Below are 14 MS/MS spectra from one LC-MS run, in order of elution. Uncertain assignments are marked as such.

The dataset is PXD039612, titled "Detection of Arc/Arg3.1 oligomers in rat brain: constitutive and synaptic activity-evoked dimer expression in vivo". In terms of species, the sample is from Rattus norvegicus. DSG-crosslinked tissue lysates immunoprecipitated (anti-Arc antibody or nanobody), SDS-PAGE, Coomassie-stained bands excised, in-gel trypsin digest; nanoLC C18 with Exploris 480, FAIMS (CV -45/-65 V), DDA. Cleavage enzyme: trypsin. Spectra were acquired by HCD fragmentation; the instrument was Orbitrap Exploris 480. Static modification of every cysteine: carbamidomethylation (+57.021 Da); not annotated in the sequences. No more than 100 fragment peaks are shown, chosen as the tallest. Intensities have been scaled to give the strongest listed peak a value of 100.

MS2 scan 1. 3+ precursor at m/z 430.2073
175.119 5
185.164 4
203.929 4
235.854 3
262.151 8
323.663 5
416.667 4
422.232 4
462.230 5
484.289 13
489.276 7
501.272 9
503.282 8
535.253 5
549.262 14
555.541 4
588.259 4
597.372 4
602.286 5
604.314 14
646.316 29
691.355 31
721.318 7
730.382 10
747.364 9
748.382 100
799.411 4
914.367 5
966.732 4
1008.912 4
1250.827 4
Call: unassigned

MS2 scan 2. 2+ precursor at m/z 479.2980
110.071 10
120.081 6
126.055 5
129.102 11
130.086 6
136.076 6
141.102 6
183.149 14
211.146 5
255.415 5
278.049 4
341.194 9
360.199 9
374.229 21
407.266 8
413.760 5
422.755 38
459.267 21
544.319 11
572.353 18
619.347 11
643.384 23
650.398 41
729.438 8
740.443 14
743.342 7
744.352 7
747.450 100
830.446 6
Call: IPPPLVHGK 80%
Matched peaks: 110.071 Imm-H | 129.102 y1-H2O | 130.086 y1-NH3 | 183.149 a2 | 211.146 b2 | 341.194 y3 | 374.229 y7^2 | 407.266 int. PPLV | 422.755 y8^2 | 650.398 y6 | 747.450 y7

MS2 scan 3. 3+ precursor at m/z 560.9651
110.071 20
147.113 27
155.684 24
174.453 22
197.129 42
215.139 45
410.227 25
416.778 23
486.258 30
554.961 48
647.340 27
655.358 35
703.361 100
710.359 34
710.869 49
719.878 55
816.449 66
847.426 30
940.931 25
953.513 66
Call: ELEDKIHLGEEQLK 90%
Bond coverage: 6 of 13; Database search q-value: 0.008; Stretches of unproven order: E1-L2, D4-I6, G9-L13
Matched peaks: 110.071 Imm-H | 147.113 y1 | 215.139 a2 | 486.258 int. LEDK | 554.961 precursor-H2O^3 | 655.358 y11^2 | 703.361 y6 | 710.869 y12-H2O^2 | 719.878 y12^2 | 816.449 y7 | 847.426 b7-H2O | 953.513 y8

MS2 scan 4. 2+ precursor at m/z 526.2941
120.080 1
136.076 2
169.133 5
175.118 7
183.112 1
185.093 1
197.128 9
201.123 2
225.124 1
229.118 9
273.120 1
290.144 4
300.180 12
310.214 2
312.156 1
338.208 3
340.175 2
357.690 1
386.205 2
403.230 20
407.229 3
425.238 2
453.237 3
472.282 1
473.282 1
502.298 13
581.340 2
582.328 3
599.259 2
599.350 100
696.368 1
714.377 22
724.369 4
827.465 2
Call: no peptide assigned

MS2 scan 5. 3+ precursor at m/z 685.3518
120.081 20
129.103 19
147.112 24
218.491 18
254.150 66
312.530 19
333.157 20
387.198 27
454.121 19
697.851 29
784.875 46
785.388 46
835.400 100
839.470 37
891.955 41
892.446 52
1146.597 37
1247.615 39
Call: ASILTSSFTAEDDRGGSVIK 90%
Bond coverage: 7 of 19; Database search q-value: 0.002; Stretches of unproven order: A1-I3, A10-I19
Matched peaks: 120.081 Imm-F | 129.103 y1-H2O | 147.112 y1 | 254.150 b3-H2O | 697.851 y13^2 | 784.875 y15^2 | 835.400 y16^2 | 891.955 y17^2 | 1146.597 y11 | 1247.615 y12

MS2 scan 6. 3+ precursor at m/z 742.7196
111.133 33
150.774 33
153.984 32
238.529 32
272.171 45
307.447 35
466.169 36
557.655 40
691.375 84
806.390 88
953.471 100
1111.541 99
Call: KVAVLLM(ox)DTQGTFDSQSTLR 60%
Matched peaks: 691.375 y6 | 806.390 y7 | 953.471 y8 | 1111.541 y10

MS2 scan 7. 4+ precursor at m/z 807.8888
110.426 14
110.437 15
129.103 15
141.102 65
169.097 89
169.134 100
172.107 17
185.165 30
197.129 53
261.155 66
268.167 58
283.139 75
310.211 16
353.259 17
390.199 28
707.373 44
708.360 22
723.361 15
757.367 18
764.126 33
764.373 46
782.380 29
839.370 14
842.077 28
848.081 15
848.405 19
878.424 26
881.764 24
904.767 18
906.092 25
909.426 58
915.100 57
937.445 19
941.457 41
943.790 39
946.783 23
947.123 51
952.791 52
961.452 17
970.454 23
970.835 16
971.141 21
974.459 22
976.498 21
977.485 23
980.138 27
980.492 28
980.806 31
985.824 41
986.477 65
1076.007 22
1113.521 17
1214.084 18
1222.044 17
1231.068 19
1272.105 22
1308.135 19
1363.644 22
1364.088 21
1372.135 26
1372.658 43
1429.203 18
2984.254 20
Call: unidentified

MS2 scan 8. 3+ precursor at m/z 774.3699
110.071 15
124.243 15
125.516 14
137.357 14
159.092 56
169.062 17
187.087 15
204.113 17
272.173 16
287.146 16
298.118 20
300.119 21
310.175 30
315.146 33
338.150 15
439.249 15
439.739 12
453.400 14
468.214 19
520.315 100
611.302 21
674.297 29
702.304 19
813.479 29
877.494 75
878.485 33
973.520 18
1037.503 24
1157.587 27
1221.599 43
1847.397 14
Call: WQPDSVSVSNPSCPM(ox)IPLYK 90%
Bond coverage: 6 of 19; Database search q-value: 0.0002; Stretches of unproven order: W1-Q2, P3-N10, P11-S12, P14-I16, P17-L18, Y19-K20
Matched peaks: 159.092 Imm-W | 287.146 a2 | 298.118 b2-NH3 | 300.119 int. PDS | 310.175 y2 | 315.146 b2 | 439.249 y7^2 | 520.315 y4 | 611.302 y10^2 | 877.494 y7 | 973.520 y8-CH4SO | 1037.503 y8 | 1221.599 y10

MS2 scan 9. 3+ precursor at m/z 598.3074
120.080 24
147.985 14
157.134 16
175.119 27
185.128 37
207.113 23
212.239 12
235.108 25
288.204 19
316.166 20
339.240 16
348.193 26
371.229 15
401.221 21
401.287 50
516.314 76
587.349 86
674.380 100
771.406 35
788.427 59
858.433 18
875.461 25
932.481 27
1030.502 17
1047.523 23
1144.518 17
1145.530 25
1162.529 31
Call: IAVSFLDDGSNSADLIR 99%
Bond coverage: 12 of 16; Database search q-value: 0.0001; Stretches of unproven order: I1-A2, V3-S4, F5-L6
Matched peaks: 120.080 Imm-F | 157.134 a2 | 175.119 y1 | 185.128 b2 | 207.113 int. SF-CO | 235.108 int. SF | 288.204 y2 | 348.193 int. SFL | 371.229 b4 | 401.287 y3 | 516.314 y4 | 587.349 y5 | 674.380 y6 | 771.406 y7-NH3 | 788.427 y7 | 858.433 y8-NH3 | 875.461 y8 | 932.481 y9 | 1144.518 y11-H2O | 1162.529 y11

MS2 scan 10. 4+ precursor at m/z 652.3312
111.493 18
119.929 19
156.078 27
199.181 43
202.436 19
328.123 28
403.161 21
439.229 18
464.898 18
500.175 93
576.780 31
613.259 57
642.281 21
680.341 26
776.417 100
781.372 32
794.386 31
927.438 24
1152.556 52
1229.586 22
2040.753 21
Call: LLPDWKDVEETKPELSLLGDGDH 90%
Bond coverage: 7 of 22; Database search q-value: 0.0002; Stretches of unproven order: L1-K6, D7-K12, E14-L17, G19-D20, G21-D22
Matched peaks: 156.078 y1 | 199.181 a2 | 328.123 y3 | 500.175 y5 | 576.780 y11^2 | 613.259 y6 | 776.417 b13^2 | 927.438 y17^2 | 1152.556 y11

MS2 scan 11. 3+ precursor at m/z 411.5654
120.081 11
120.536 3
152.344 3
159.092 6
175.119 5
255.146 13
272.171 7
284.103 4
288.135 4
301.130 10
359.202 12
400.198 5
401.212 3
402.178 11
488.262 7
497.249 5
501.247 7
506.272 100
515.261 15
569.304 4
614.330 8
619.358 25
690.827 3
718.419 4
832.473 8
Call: ITWNVLFSPR 99%
Bond coverage: 7 of 9; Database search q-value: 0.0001; Stretches of unproven order: I1-W3
Matched peaks: 120.081 Imm-F | 159.092 Imm-W | 175.119 y1 | 255.146 y2-NH3 | 272.171 y2 | 288.135 int. TW | 301.130 int. WN | 359.202 y3 | 400.198 int. WNV | 401.212 b3 | 402.178 int. TWN | 488.262 y4-H2O | 497.249 b4-H2O | 501.247 int. TWNV | 506.272 y4 | 515.261 b4 | 614.330 b5 | 619.358 y5 | 718.419 y6 | 832.473 y7

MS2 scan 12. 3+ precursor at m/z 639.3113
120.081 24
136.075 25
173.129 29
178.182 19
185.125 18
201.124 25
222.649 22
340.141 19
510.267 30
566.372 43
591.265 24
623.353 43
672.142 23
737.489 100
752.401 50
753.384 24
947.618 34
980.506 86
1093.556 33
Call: unidentified

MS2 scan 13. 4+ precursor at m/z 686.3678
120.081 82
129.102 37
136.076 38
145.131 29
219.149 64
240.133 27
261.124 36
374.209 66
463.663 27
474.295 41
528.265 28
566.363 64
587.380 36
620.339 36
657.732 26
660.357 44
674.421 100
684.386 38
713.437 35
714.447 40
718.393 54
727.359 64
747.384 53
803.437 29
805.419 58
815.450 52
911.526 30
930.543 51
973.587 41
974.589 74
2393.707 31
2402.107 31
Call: FVPYLIAGIQHGCQDIGAQSLSVLR 90%
Bond coverage: 6 of 24; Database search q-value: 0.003; Stretches of unproven order: F1-L5, I6-I9, Q10-I16, G17-Q19, S22-R25
Matched peaks: 120.081 Imm-F | 136.076 Imm-Y | 219.149 a2 | 374.209 int. PYL | 474.295 y4 | 587.380 y5 | 620.339 b5 | 674.421 y6 | 930.543 y9 | 974.589 b9

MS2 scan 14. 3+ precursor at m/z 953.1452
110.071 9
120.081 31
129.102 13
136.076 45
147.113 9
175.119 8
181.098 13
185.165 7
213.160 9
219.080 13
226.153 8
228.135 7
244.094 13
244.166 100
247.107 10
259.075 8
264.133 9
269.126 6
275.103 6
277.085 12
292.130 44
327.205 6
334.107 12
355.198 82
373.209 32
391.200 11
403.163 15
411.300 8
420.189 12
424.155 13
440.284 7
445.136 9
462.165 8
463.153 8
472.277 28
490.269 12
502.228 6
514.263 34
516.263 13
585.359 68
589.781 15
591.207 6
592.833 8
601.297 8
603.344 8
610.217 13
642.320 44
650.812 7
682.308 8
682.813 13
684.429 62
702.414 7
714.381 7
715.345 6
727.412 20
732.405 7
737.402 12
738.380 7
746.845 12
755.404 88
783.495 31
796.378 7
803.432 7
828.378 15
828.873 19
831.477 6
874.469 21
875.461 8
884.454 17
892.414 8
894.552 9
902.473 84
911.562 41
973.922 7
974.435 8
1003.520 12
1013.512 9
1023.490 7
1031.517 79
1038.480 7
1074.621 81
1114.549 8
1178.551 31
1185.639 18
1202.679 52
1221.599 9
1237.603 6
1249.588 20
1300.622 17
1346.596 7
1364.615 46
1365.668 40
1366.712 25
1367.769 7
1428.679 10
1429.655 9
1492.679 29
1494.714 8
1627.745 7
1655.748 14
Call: ERLDQLFEM(ox)ADQYQYQVVLVEPK 99%
Bond coverage: 19 of 22; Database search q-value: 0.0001; Stretches of unproven order: E1-D4
Matched peaks: 120.081 Imm-F | 129.102 y1-H2O | 136.076 Imm-Y | 147.113 y1 | 185.165 int. VL-CO | 213.160 int. VL | 219.080 int. M(ox)A | 226.153 y2-H2O | 228.135 int. QV | 244.094 int. DQ | 244.166 y2 | 259.075 int. EM(ox)-H2O | 264.133 int. QY-CO | 269.126 b2-NH3 | 277.085 int. EM(ox) | 292.130 int. QY | 327.205 int. QVV | 334.107 int. M(ox)AD | 355.198 y3-H2O | 373.209 y3 | 391.200 int. YQV | 411.300 int. VVLV | 420.189 int. QYQ | 424.155 int. FEM(ox) | 440.284 int. QVVL | 462.165 int. M(ox)ADQ | 463.153 int. EM(ox)AD | 472.277 y4 | 490.269 int. YQVV | 514.263 b4 | 516.263 b8^2 | 585.359 y5 | 589.781 b9^2 | 592.833 y10-H2O^2 | 642.320 b5 | 682.813 b11^2 | 684.429 y6 | 727.412 a6 | 737.402 b6-H2O | 738.380 b6-NH3 | 746.845 b12^2 | 755.404 b6 | 783.495 y7 | 828.378 b13^2 | 828.873 b13^2 iso1 | 884.454 b7-H2O | 892.414 b14^2 | 902.473 b7 | 911.562 y8 | 1003.520 a8 | 1013.512 b8-H2O | 1031.517 b8 | 1074.621 y9 | 1114.549 b9-CH4SO | 1178.551 b9 | 1185.639 y10-NH3 | 1202.679 y10 | 1221.599 a10 | 1249.588 b10 | 1300.622 b11-CH4SO | 1346.596 b11-H2O | 1364.615 b11 | 1428.679 b12-CH4SO | 1492.679 b12 | 1627.745 a13 | 1655.748 b13